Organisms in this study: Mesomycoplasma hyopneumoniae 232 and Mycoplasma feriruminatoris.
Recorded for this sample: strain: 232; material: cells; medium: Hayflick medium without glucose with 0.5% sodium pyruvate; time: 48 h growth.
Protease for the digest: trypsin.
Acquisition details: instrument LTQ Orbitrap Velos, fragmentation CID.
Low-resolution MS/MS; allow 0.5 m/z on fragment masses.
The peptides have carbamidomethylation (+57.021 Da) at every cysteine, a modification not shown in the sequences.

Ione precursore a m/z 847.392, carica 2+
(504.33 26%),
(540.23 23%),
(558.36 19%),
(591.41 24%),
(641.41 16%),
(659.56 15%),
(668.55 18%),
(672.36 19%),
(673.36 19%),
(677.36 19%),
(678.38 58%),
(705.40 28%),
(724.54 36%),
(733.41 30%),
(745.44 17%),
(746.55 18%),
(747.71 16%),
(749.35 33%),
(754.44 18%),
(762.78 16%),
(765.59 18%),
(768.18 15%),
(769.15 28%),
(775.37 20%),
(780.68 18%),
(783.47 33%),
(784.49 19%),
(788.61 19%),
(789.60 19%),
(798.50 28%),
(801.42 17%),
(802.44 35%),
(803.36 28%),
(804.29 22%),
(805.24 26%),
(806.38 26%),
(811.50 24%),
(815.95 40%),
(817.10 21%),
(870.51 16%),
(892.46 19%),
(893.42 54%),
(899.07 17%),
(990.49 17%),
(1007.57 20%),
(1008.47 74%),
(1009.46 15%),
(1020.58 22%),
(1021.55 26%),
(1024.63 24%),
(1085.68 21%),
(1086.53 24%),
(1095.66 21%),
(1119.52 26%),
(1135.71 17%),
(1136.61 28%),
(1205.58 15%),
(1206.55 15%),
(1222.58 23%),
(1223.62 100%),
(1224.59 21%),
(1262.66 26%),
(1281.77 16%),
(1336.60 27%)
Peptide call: EVELSQDSQSSN[Deamidated]EIK, 95%
PTMs: deamidation on N12; Explained intensity: 43%; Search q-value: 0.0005; Protein: DUF1410 domain-containing protein (mhp446, Q600K9); Residues: 1856-1870; Taxon: Mesomycoplasma hyopneumoniae; Precursor neutral mass: 1692.769 Da
Ion assignments:
y4	504.33
b5-H2O	540.23
b5	558.36
y5	591.41
y6	678.38
y13-H2O++	724.54
y13++	733.41
b7	801.42
y7	806.38
b8-H2O	870.51
y8	893.42
y9-H2O	990.49
y9	1008.47
y9 13C	1009.46
b10-NH3	1086.53
y10-NH3	1119.52
y10	1136.61
y11-H2O	1205.58
y11-NH3	1206.55
y11	1223.62
y11 13C	1224.59
y12	1336.60